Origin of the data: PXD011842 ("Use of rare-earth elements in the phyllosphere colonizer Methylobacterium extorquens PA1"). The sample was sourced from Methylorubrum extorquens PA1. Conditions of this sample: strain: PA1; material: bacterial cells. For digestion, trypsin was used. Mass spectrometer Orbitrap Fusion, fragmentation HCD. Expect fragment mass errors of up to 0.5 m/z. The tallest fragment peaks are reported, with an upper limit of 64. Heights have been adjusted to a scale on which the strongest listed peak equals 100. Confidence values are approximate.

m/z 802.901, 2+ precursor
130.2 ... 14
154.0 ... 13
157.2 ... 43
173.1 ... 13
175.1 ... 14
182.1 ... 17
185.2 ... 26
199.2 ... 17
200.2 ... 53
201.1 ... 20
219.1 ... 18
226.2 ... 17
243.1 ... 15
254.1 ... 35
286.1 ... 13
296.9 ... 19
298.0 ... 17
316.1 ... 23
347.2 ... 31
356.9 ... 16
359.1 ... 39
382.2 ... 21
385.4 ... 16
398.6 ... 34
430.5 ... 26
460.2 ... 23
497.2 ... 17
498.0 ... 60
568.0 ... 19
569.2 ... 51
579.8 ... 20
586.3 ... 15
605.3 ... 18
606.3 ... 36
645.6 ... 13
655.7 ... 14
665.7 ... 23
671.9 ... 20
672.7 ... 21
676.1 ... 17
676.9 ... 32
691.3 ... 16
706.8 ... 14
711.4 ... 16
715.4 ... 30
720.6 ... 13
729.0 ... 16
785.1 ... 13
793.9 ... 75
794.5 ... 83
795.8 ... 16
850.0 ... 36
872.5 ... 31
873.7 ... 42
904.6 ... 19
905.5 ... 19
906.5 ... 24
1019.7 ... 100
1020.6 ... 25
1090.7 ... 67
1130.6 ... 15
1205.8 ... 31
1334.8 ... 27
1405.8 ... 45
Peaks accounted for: 157.2 (y(1)-H2O), 175.1 (y(1)), 182.1 (b(2)-H2O), 200.2 (b(2)), 243.1 (a(3)), 254.1 (b(3)-NH3), 359.1 (y(3)), 382.2 (b(4)-H2O), 430.5 (y(4)), 497.2 (b(5)-H2O), 569.2 (b(6)-NH3), 586.3 (b(6)), 672.7 (y(6)), 715.4 (b(7)-H2O), 793.9 (precursor-H2O++), 872.5 (y(8)), 1019.7 (y(9)), 1020.6 (y(9) iso1), 1090.7 (y(10)), 1205.8 (y(11)), 1334.8 (y(12)), 1405.8 (y(13))
Peptide candidates: {"QAAEDAFAEEIAALR": "very strong"}
Elemental formula: C69H109N19O25
Monoisotopic mass: 1603.7842 Da
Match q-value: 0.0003
Measured neutral mass: 1603.787 Da
Order not shown by the fragments: Q1-A2, A8-E9, E10-I11, A13-L14